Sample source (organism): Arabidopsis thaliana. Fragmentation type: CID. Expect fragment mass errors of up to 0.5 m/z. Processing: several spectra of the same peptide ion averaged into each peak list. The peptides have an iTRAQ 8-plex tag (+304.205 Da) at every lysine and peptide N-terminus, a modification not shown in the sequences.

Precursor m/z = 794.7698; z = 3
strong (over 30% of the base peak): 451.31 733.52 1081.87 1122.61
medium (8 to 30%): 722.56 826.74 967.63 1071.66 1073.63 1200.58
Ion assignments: 451.31 y1, 1071.66 b7
Top candidate: NLTVPELTQQMWDAK
Estimated probability: 0.60
Other contenders: something unlisted (prob. 0.40)